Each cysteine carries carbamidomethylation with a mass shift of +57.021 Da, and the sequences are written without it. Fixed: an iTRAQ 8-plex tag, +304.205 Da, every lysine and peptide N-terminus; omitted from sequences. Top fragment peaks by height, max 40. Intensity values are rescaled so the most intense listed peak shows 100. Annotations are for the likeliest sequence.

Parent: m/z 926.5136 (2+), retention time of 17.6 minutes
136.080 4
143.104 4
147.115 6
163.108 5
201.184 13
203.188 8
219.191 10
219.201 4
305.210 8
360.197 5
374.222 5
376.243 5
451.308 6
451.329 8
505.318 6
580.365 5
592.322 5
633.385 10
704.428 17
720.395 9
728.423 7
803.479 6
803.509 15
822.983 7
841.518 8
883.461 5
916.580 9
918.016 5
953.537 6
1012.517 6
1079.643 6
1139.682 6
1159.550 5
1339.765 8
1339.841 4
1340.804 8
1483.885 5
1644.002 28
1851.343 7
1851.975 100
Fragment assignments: 136.080 [immonium Y]; 451.329 [y1]; 580.365 [y2]; 592.322 [b3]; 720.395 [b4]; 883.461 [b5]; 1159.550 [b7]
Possible identities:
1. GTEQYEFIEK, probable, 90%
Mods: only the fixed ones; Formula: C70[13C]14H130N18[15N]2O26; Precursor error: +13.5 ppm; Backbone bonds with an ion: 6 of 9; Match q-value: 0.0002; Neutral mass: 1851.013 Da

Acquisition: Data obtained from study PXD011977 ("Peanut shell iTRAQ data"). organism=Arachis hypogaea. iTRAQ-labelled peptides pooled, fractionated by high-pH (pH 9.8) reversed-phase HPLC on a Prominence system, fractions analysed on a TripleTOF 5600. Sample details: run type: fraction series; material: shell; extract: high-pH reversed-phase peptide fraction; itraq channels: mixed treatment conditions. Enzymatic digestion was performed using trypsin. Recorded on TripleTOF 5600.